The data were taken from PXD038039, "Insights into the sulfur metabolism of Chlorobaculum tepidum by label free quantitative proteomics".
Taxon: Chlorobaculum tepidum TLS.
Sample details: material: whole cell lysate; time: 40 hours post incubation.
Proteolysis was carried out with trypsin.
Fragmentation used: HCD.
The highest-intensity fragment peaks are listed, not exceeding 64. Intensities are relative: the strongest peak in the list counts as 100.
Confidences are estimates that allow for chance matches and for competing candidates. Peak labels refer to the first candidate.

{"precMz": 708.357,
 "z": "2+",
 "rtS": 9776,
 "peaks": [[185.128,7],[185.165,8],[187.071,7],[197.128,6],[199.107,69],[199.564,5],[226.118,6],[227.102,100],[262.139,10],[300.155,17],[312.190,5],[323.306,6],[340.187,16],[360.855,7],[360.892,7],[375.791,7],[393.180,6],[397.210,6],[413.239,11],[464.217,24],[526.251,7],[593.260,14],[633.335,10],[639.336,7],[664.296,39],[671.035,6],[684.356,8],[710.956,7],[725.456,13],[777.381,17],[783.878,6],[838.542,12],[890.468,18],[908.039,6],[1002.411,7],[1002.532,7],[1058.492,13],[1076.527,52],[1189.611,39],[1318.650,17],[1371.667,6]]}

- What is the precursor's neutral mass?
  First m/z − 1.00728, then × 2: 1414.699 Da.

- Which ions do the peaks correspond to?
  [(262.139, "y2"), (393.180, "y3"), (464.217, "y4"), (593.260, "y5"), (664.296, "y6"), (777.381, "y7"), (890.468, "y8"), (1076.527, "y10"), (1189.611, "y11"), (1318.650, "y12"), (227.102, "b2"), (340.187, "b3"), (397.210, "b4"), (526.251, "b5"), (639.336, "b6"), (199.107, "a2"), (312.190, "a3"), (185.128, "int IA"), (187.071, "int GE"), (300.155, "int EIG"), (413.239, "int IGEL")]

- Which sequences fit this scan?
  PEIGELIAEAMDK, 99%

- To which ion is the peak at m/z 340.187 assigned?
  m/z 340.187: b3, the first 3 residues (PEI), charge 1+.